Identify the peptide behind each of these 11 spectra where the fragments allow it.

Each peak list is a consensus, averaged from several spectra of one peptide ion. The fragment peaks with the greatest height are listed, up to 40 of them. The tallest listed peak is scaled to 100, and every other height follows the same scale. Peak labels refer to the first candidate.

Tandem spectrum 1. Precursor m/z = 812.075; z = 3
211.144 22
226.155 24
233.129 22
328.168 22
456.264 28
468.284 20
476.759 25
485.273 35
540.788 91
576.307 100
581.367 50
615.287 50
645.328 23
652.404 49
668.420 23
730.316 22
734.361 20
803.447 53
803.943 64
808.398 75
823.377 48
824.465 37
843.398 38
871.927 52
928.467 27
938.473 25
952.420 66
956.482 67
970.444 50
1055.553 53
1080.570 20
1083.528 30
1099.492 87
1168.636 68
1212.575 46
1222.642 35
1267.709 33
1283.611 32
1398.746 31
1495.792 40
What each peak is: 952.420 (y6), 1099.492 (y7 +F), 1212.575 (y8 +L), 1283.611 (y9 +A), 211.144 (b2 +IP), 468.284 (b5 +ISG), 581.367 (b6 +I), 652.404 (b7 +A), 1080.570 (b11), 1222.642 (b13 +AA)
Plausible peptides:
- IPISGIAGDQQAALFGQLC[Glutathione]VK: 0.95
From protein: Glycerol kinase (glpK, P0A6F3)

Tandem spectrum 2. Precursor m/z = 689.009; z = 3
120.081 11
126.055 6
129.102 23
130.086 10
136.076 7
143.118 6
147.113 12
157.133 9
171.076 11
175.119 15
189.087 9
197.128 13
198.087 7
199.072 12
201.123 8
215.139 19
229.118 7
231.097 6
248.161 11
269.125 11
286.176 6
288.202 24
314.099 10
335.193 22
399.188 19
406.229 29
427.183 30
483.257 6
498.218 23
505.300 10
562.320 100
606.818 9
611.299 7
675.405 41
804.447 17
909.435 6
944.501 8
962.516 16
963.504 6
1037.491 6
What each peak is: 147.113 (y1 +K), 248.161 (y2 +T), 335.193 (y3 +S), 406.229 (y4 +A), 505.300 (y5 +V), 562.320 (y6 +G), 675.405 (y7 +I), 804.447 (y8 +E), 962.516 (y10 +GT), 129.102 (y1-H2O), 130.086 (y1-NH3), 944.501 (y10-H2O), 199.072 (b2-H2O), 314.099 (b3-H2O), 427.183 (b4-H2O), 498.218 (b5-H2O), 611.299 (b6-H2O), 189.087 (a2), 201.123 (DL-CO internal), 229.118 (DL internal), 231.097 (TE internal), 963.504 (y10 13C)
Plausible peptides:
- ESDLALMT[Carbamidomethyl]NAGTEIGVASTK: 0.90
From protein: Glutamine--fructose-6-phosphate aminotransferase [isomerizing] (glmS, P17169)

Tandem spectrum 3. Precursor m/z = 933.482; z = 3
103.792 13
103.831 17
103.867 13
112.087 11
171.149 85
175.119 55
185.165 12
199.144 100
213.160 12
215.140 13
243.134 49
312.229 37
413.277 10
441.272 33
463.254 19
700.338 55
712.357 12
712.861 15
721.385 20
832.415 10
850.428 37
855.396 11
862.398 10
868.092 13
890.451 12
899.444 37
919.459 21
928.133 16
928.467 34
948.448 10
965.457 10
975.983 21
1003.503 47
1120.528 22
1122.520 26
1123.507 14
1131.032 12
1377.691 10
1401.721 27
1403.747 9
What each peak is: 175.119 (y1 +R), 721.385 (y7), 850.428 (y8 +E), 965.457 (y9 +D), 1377.691 (y13), 199.144 (b2 +VV), 312.229 (b3 +L), 441.272 (b4 +E), 832.415 (y8-H2O), 1403.747 (b14-H2O), 171.149 (a2), 413.277 (a4), 185.165 (VL-CO internal), 213.160 (VL internal), 215.140 (LE-CO internal), 243.134 (LE internal), 112.087 (R-NH3 immonium)
Plausible peptides:
- VVLEVPAS[Acetyl]ADGILDAVLEDEGTTVTSR: 0.90
From protein: Dihydrolipoyllysine-residue succinyltransferase component of 2-oxoglutarate dehydrogenase complex (sucB, P0AFG6)

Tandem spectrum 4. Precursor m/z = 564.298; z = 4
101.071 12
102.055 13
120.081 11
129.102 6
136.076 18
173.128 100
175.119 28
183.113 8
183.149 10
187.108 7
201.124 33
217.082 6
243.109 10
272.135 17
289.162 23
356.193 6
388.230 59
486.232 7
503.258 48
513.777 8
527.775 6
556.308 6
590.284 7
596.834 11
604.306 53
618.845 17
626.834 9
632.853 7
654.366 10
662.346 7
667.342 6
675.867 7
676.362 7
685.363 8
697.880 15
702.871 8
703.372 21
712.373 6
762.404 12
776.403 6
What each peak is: 175.119 (y1 +R), 289.162 (y2 +N), 388.230 (y3 +V), 503.258 (y4 +D), 604.306 (y5 +T), 703.372 (y6 +V), 201.124 (b2 +TV), 556.308 (b5 +INQ), 272.135 (y2-NH3), 486.232 (y4-NH3), 685.363 (y6-H2O), 183.113 (b2-H2O), 173.128 (a2), 217.082 (TD internal), 243.109 (NQ internal), 356.193 (INQ internal), 101.071 (Q immonium), 136.076 (Y immonium)
Plausible peptides:
- TVINQVTYLPIASEVTDVNR and a sodium ion in place of a proton (+21.982 Da), position not fixed by the fragments: 0.90
From protein: Periplasmic oligopeptide-binding protein OppA (oppA, P23843)

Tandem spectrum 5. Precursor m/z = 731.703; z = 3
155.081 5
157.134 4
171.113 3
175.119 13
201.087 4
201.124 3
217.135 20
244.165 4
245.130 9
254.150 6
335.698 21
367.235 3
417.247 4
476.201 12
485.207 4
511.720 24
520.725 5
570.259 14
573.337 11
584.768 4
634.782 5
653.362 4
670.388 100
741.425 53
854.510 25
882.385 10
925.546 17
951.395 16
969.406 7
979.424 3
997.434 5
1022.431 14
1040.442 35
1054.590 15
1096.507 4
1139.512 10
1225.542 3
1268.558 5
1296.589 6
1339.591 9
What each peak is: 175.119 (y1 +R), 417.247 (y3 +IE), 573.337 (y5 +GV), 670.388 (y6 +P), 335.698 (y6++), 741.425 (y7 +A), 854.510 (y8 +I), 925.546 (y9 +A), 1054.590 (y10 +E), 155.081 (b2 +GP), 969.406 (b9), 485.207 (b9++), 1040.442 (b10 +A), 520.725 (b10++), 1139.512 (b11 +V), 570.259 (b11++), 1268.558 (b12 +E), 634.782 (b12++), 1339.591 (b13 +A), 653.362 (y6-NH3), 951.395 (b9-H2O), 476.201 (b9-H2O++), 1022.431 (b10-H2O), 511.720 (b10-H2O++), 171.113 (AV internal), 201.087 (EA internal), 254.150 (PGV internal), 367.235 (PGVI internal)
Plausible peptides:
- GPLDHDGFS[Carbamyl]AVEAIAPGVIER: 0.99
From protein: ATP synthase subunit alpha (atpA, P0ABB0)

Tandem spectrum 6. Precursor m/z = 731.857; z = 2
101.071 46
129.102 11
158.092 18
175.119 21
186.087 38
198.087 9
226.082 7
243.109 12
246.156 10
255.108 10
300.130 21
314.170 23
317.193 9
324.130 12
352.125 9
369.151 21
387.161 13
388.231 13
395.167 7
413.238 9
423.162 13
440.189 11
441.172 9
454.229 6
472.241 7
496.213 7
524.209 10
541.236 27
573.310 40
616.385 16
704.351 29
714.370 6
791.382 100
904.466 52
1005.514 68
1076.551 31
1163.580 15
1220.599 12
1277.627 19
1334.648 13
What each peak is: 175.119 (y1 +R), 246.156 (y2 +A), 317.193 (y3 +A), 388.231 (y4 +A), 573.310 (y6 +GQ), 704.351 (y7 +M), 791.382 (y8 +S), 904.466 (y9 +L), 1005.514 (y10 +T), 1076.551 (y11 +A), 1163.580 (y12 +S), 1220.599 (y13 +G), 1277.627 (y14 +G), 1334.648 (y15 +G), 186.087 (b2 +[Carbamidomethyl]-AG), 243.109 (b3 +G), 300.130 (b4 +G), 387.161 (b5 +S), 369.151 (b5-H2O), 440.189 (b6-H2O), 541.236 (b7-H2O), 101.071 (a1), 158.092 (a2)
Plausible peptides:
- [Carbamidomethyl]-AGGGSATLSMGQAAAR: 0.99
From protein: Malate dehydrogenase (mdh, P61889)

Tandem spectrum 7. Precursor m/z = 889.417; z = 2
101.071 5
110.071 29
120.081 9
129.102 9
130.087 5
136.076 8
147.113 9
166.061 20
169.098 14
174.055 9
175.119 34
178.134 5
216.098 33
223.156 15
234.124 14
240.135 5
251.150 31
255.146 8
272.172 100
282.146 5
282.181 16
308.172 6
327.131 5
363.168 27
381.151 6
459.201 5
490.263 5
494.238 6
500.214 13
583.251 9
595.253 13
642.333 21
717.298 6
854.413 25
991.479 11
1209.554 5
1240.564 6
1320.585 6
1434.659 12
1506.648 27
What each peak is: 147.113 (y1 +K), 490.263 (y6), 251.150 (b2 +LH), 308.172 (b3 +G), 494.238 (b5 +GE), 595.253 (b11++), 129.102 (y1-H2O), 130.087 (y1-NH3), 223.156 (a2), 381.151 (HGGE internal), 110.071 (H immonium), 120.081 (F immonium)
Plausible peptides:
- LHGGEPANFLDVGGGATK plus a potassium ion in place of a proton (+37.956 Da), site not determined: 0.90
From protein: Succinate--CoA ligase [ADP-forming] subunit beta (sucC, P0A836)

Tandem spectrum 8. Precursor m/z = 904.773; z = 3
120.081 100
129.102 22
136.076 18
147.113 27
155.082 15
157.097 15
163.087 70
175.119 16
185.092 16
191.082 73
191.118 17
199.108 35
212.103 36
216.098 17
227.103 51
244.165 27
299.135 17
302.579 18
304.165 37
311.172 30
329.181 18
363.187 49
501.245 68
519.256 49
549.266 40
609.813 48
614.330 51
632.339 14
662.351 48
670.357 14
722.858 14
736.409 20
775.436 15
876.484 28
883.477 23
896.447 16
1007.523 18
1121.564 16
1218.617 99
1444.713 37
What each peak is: 147.113 (y1 +K), 363.187 (y3 +SE), 549.266 (y4 +W), 662.351 (y5 +L), 775.436 (y6 +I), 876.484 (y7 +T), 1007.523 (y8 +M), 1121.564 (y9 +N), 1218.617 (y10 +P), 609.813 (y10++), 1444.713 (y12 +PE), 722.858 (y12++), 191.082 (b1 +[Carbamyl]-F), 304.165 (b2 +L), 519.256 (b4 +NT), 632.339 (b5 +L), 896.447 (b7 +YT), 129.102 (y1-H2O), 501.245 (b4-H2O), 614.330 (b5-H2O), 163.087 (a1), 155.082 (GP internal), 157.097 (PS-CO internal), 185.092 (PS internal), 199.108 (PE-CO internal), 212.103 (PN internal), 216.098 (NT internal), 227.103 (PE internal), 311.172 (LNT-H2O internal), 329.181 (LNT internal), 670.357 (PNMTIL internal), 120.081 (F immonium), 136.076 (Y immonium)
Plausible peptides:
- [Carbamyl]-FLNTLYTMGPSPEPNMTILWSEK: 0.99
From protein: Formate acetyltransferase 1 (pflB, P09373)

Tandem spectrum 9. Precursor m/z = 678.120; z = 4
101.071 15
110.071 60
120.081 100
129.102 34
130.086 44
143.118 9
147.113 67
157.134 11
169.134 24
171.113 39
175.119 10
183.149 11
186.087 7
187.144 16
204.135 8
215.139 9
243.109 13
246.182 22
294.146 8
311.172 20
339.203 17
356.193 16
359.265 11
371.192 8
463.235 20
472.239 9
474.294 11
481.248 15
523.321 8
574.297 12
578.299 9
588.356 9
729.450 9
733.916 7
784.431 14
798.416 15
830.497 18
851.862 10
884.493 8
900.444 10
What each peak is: 147.113 (y1 +K), 246.182 (y2 +V), 359.265 (y3 +L), 474.294 (y4 +D), 729.450 (y7 +GVV), 830.497 (y8 +T), 171.113 (b2 +LG), 356.193 (b4 +AN), 129.102 (y1-H2O), 130.086 (y1-NH3), 143.118 (a2), 186.087 (AN internal), 243.109 (GAN internal), 311.172 (NPV internal), 339.203 (PLQ internal), 371.192 (GVVD internal), 523.321 (PLQLA internal), 101.071 (Q immonium), 110.071 (H immonium), 120.081 (F immonium)
Plausible peptides:
- LGANPVPLQLAIGAEEHFTGVVDLVK and a sodium ion in place of a proton (+21.982 Da), position not fixed by the fragments: 0.90
From protein: Elongation factor G (fusA, P0A6M8)

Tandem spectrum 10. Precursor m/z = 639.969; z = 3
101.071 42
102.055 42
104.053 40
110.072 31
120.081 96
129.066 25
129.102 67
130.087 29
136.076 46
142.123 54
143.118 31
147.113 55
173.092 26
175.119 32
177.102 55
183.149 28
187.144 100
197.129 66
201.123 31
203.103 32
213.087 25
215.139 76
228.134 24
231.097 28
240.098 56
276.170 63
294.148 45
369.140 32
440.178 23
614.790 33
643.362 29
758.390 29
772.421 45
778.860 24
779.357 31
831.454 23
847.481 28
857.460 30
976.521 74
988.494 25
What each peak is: 147.113 (y1 +K), 294.148 (y2 +M[Oxidation]), 643.362 (y5 +HLV), 758.390 (y6 +D), 857.460 (y7 +V), 988.494 (y8 +M), 215.139 (b2 +IT), 129.102 (y1-H2O), 130.087 (y1-NH3), 614.790 (y10-H2O++), 778.860 (y13-H2O++), 779.357 (y13-NH3++), 197.129 (b2-H2O), 187.144 (a2), 101.071 (Q immonium), 102.055 (E immonium), 104.053 (M immonium), 110.072 (H immonium)
Plausible peptides:
- ITEQEAQ[Deamidated]EMVDHLVM[Oxidation]K: 0.45
- ITEQ[Deamidated]EAQEMVDHLVM[Oxidation]K: 0.40
Same sequence; the site is what is uncertain.
From protein: Formate acetyltransferase 1 (pflB, P09373)

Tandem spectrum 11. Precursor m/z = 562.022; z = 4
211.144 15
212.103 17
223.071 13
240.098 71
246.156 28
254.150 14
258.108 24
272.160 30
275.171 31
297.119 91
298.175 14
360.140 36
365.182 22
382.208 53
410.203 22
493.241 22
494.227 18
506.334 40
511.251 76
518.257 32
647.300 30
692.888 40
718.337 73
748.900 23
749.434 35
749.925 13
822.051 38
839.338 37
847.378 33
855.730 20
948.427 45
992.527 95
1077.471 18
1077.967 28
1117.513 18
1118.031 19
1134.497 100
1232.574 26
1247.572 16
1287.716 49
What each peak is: 275.171 (y3 +AGK), 518.257 (y5 +NE), 647.300 (y6 +E), 718.337 (y7 +A), 847.378 (y8 +E), 948.427 (y9 +T), 1077.471 (y10 +E), 1134.497 (y11 +G), 1247.572 (y12 +I), 258.108 (b2 +EQ), 240.098 (b2-H2O), 297.119 (b3-H2O), 410.203 (b4-H2O), 511.251 (b5-H2O), 254.150 (GLT-H2O internal), 272.160 (GLT internal), 298.175 (TPV internal), 360.140 (ETE internal)
Plausible peptides:
- EQGLTPVLC[Carbamidomethyl]IGETEAENEAGK: 0.99
From protein: Triosephosphate isomerase (tpiA, P0A858)

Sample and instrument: Species: Escherichia coli. The method of fragmentation was HCD.